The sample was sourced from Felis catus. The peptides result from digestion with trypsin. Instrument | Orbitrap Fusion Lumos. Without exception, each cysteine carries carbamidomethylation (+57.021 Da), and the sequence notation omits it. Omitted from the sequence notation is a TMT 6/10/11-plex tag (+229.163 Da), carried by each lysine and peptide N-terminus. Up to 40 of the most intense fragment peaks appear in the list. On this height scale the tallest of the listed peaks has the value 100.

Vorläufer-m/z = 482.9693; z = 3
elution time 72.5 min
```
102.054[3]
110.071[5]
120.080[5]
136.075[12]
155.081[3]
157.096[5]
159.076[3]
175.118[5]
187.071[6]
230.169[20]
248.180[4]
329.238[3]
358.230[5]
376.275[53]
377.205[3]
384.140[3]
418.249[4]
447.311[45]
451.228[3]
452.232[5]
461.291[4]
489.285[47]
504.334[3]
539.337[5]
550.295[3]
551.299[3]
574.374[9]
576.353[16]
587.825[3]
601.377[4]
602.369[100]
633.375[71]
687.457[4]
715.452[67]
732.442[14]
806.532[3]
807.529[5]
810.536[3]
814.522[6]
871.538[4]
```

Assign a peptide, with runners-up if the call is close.
STAILVGEAK
Reliability: 99%
Runners-up: none

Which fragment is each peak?
102.054: imm(E)
157.096: int VG
159.076: int GE-CO
187.071: int GE
230.169: intact tag
376.275: y1
418.249: b2
447.311: y2
461.291: a3
489.285: b3
574.374: a4
576.353: y3
602.369: b4
633.375: y4
687.457: a5
715.452: b5
732.442: y5
814.522: b6
871.538: b7

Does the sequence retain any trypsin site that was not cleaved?
Count: 0.

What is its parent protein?
methylmalonate-semialdehyde dehydrogenase (CoA acylating) (ALDH6A1, A0ABI8AAA9), residues 356 to 365.

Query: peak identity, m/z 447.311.
Identity of m/z 447.311: y2 - the last 2 residues (AK), charge 1+.